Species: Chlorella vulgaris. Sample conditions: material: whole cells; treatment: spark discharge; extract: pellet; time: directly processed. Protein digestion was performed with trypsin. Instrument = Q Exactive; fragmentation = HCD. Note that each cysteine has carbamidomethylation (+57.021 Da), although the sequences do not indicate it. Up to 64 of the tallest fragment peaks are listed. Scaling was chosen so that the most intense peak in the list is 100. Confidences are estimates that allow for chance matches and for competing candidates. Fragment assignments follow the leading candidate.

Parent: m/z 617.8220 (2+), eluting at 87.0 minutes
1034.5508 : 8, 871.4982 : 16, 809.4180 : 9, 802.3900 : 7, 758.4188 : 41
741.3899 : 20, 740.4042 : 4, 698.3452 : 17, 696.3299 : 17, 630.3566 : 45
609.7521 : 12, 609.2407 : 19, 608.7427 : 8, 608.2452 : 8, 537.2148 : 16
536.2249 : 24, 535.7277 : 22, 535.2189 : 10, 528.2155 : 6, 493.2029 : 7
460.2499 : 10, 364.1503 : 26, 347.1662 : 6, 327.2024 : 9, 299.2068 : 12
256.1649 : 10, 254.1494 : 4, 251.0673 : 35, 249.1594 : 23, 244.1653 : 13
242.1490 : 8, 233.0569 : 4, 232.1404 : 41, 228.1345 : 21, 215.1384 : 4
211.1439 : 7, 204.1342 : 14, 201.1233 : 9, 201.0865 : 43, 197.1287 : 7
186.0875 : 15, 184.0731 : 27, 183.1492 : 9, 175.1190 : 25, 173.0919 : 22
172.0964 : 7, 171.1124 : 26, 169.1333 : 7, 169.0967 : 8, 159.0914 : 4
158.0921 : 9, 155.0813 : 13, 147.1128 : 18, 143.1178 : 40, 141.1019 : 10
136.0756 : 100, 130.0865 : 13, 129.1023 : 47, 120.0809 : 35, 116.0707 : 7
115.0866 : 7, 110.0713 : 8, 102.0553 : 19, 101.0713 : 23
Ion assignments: imm Q 101.0713; imm E 102.0553; imm Y 136.0756; y(1)-NH3 158.0921; a(2) 173.0919; y(1) 175.1190; b(2) 201.0865; y(2) 232.1404; y(3) 347.1662; b(3) 364.1503; y(4) 460.2499; y(6) 630.3566; y(7)-H2O 740.4042; y(7)-NH3 741.3899; y(7) 758.4188; y(8) 871.4982
Possible peptides:
- AEYIQGILDGR, probability 99%
PTMs: none | Molecular formula: C54H87N15O18 | Mass error: -4.8 ppm | Explained intensity: 40% | Backbone bonds with an ion: 8 of 10 | Protein: vesicle-fusing ATPase (D9Q98_007513, A0A9D4TM76) | Taxon: Chlorella vulgaris | Precursor neutral mass: 1233.629 Da